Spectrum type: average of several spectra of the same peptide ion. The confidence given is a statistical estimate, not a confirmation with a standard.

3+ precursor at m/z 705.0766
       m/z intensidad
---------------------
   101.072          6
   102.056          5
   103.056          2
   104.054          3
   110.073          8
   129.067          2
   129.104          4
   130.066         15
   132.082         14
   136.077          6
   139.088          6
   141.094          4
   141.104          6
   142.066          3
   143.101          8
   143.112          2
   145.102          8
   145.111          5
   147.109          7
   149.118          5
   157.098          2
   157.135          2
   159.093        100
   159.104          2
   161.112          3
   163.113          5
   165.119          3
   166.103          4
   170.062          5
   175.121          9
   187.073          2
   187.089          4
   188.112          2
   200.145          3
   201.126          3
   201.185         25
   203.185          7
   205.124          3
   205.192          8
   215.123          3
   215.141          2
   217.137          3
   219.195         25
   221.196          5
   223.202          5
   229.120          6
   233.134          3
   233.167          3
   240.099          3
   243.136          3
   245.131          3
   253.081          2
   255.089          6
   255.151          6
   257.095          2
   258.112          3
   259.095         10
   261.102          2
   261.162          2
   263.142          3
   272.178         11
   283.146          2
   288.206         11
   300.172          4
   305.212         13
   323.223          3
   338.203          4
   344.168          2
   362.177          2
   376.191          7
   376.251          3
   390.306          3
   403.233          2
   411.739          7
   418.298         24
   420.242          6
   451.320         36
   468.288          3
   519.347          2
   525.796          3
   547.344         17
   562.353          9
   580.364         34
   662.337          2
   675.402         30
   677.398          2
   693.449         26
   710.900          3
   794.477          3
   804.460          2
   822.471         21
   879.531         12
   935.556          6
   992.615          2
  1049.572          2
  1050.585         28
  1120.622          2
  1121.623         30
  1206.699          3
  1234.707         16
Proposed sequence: (+304.21)-IEQFLDALWLEK(+304.21)
Confidence: almost certain, 99%
Lower-ranked matches: none close
Elemental formula: C86[13C]14H157N21[15N]2O26
Theoretical neutral mass: 2112.2081 Da
Backbone bonds with an ion: 11 of 11
Source protein: Tyrosine recombinase XerD (xerD, P0A8P8)
Annotated peaks:
y1: 451.320
y2: 580.364
y3: 693.449
y4: 879.531
y5: 992.615
b1: 418.298
b2: 547.344
b3: 675.402
b4: 822.471
b5: 935.556
b6: 1050.585
b7: 1121.623
b8: 1234.707
y2-H2O: 562.353
b4-H2O: 804.460
a1: 390.306
a2: 519.347
a4: 794.477
a8: 1206.699
internal DA: 187.073
internal LD-CO: 201.126
internal LE-CO: 215.141
internal LD: 229.120
internal FL-CO: 233.167
internal EQ-H2O: 240.099
internal LE: 243.136
internal EQ: 258.112
internal FL: 261.162
internal LW-CO: 272.178
internal LW: 300.172
internal FLD: 376.191
immonium Q: 101.072
immonium E: 102.056
immonium W: 159.093
intact tag: 305.212

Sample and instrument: Biological source: Escherichia coli. For these spectra the fragmentation method was HCD.